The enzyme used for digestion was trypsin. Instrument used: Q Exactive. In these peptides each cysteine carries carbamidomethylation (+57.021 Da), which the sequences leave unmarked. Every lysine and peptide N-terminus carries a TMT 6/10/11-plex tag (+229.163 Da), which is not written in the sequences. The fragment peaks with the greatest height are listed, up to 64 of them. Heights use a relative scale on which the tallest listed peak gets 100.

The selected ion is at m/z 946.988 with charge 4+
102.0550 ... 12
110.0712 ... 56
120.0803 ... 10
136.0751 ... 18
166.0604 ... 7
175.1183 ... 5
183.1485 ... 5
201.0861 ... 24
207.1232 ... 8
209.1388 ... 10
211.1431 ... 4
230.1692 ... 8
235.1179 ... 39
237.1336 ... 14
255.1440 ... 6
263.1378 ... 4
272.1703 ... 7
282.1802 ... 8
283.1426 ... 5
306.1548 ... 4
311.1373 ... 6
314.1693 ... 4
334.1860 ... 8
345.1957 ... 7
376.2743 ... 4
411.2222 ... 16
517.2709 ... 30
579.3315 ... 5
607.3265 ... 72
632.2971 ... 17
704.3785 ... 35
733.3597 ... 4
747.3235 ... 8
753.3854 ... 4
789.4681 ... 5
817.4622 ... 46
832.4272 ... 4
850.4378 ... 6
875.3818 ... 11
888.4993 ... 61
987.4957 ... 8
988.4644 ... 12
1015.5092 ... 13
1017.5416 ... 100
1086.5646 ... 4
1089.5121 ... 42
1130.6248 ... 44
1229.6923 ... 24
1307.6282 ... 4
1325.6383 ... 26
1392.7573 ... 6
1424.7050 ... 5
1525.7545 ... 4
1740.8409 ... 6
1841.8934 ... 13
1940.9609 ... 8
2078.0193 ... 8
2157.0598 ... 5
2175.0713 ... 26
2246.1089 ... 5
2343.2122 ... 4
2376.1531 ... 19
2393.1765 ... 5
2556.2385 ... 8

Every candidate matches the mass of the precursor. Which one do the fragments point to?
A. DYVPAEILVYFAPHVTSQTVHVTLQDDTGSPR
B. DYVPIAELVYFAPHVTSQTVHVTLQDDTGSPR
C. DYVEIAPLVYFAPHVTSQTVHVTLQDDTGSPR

Option B, DYVPIAELVYFAPHVTSQTVHVTLQDDTGSPR.

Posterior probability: 99%
Peak labels: 1017.54 b7, 607.33 b3, 888.50 b6, 110.07 imm(H), 817.46 b5, 1130.62 b8, 1089.51 y10, 235.12 internal-PH, 704.38 b4, 517.27 y5, 2175.07 y20, 1325.64 y12, 1229.69 b9, 201.09 internal-AE, 2376.15 y22-NH3, 136.08 imm(Y), 632.30 y6, 411.22 internal-PIAE, 237.13 internal-HV, 1841.89 y17, 102.06 imm(E), 988.46 y9, 875.38 y8, 209.14 internal-HV-CO, 120.08 imm(F), 230.17 whole tag, 207.12 internal-PH-CO, 2078.02 y19, 334.19 internal-PHV, 2556.24 y23, 282.18 internal-PIA, 747.32 y7, 1940.96 y18, 272.17 y2, 345.20 b1, 311.14 internal-YF, 1392.76 b10, 255.14 y2-NH3, 1740.84 y16, 283.14 internal-YF-CO, 183.15 internal-PI-CO, 2246.11 y21, 2393.18 y22, 175.12 y1, 1424.71 y13, 789.47 a5, 2157.06 y20-H2O, 579.33 a3, 1525.75 y14, 314.17 internal-IAE, 263.14 internal-YV, 1307.63 y12-H2O, 2343.21 b19-H2O, 211.14 internal-PI, 306.15 internal-APH